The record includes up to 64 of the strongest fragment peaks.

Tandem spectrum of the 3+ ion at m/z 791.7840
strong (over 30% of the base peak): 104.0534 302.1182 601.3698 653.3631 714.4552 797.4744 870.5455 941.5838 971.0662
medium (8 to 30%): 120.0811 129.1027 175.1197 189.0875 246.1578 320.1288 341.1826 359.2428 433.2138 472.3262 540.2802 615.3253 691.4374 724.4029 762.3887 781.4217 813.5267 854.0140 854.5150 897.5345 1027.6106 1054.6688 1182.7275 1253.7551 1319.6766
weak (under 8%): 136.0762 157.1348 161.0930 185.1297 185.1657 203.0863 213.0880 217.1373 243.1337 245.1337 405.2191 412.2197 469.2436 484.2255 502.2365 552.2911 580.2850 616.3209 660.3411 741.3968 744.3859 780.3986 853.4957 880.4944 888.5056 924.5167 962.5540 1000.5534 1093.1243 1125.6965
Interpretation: TSMLFSLPDKAGALAGVLELLAR
Confidence: 99%
Calculated mass: 2372.3138 Da
Precursor error: +6.9 ppm
Bonds covered: 20 of 22
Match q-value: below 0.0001
Protein's organism: Nitratidesulfovibrio vulgaris
Neutral mass: 2372.330 Da
Stretches of unproven order: T1-S2, P8-D9
Interpreted peaks: 104.0534 Imm-M | 120.0811 Imm-F | 157.1348 int(AL-28) | 161.0930 a2 | 175.1197 y1 | 185.1297 int(AL) | 189.0875 b2 | 213.0880 int(PD) | 217.1373 int(ML-28) | 243.1337 int(LE) | 245.1337 int(ML) | 246.1578 y2 | 302.1182 b3-18 | 320.1288 b3 | 341.1826 int(PDK) | 359.2428 y3 | 405.2191 a4 | 412.2197 int(PDKA) | 433.2138 b4 | 469.2436 int(PDKAG) | 472.3262 y4 | 540.2802 int(PDKAGA) | 552.2911 a5 | 580.2850 b5 | 601.3698 y5 | 660.3411 b13^2+ | 691.4374 y14^2+ | 714.4552 y6 | 762.3887 b7-18 | 780.3986 b7 | 797.4744 y16^2+ | 813.5267 y7 | 854.0140 y17^2+ | 854.5150 y17^2+ isotope | 870.5455 y8 | 897.5345 y18^2+ | 941.5838 y9 | 962.5540 y19-17^2+ | 971.0662 y19^2+ | 1027.6106 y20^2+ | 1054.6688 y10 | 1093.1243 y21^2+ | 1125.6965 y11 | 1182.7275 y12 | 1253.7551 y13 | 1319.6766 b13

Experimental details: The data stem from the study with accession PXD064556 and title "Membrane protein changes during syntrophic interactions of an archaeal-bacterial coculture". Species in the dataset: Nitratidesulfovibrio vulgaris str. Hildenborough and Methanococcus maripaludis S2. Experimental condition: material: whole cells; medium: CCMA medium, anaerobic, 37 °C; time: stationary phase. The digest was prepared with trypsin. The mass spectrometer used was Orbitrap Exploris 480, with HCD as the fragmentation method.